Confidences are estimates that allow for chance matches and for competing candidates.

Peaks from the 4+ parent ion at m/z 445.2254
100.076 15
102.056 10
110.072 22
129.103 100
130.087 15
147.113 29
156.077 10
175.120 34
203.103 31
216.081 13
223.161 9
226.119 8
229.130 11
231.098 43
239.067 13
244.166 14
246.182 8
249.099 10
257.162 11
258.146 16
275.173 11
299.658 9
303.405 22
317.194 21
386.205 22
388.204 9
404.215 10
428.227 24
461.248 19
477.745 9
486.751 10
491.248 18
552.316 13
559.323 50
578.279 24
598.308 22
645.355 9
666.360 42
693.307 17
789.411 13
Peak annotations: y1 at 147.113, y2 at 275.173, y3 at 404.215, y4 at 491.248, y5 at 578.279, y6 at 693.307, b3 at 388.204, b9++ at 486.751, y1-H2O at 129.103, y1-NH3 at 130.087, y2-H2O at 257.162, y2-NH3 at 258.146, y3-H2O at 386.205, b9-H2O++ at 477.745, imm. E at 102.056
Proposed peptides:
  KC[Carbamidomethyl]VNKPGTSLDSSEQK (confidence 99%)
Chemical formula: C72H124N22O28S
Theoretical neutral mass: 1776.8676 Da
Intensity explained: 39%
Cleavages seen: 8 of 15
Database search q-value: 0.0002
Source protein: Mitochondrial import inner membrane translocase subunit (Dmel\CG34132, Q0E8V7)
Position in protein: 38-53
Precursor neutral mass: 1776.872 Da
Order not shown by the fragments: K1-V3, N4-S9

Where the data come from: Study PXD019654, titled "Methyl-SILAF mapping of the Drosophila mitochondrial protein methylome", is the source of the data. Derived from Drosophila melanogaster. The protein sample was treated with trypsin for digestion. Fragmentation by HCD.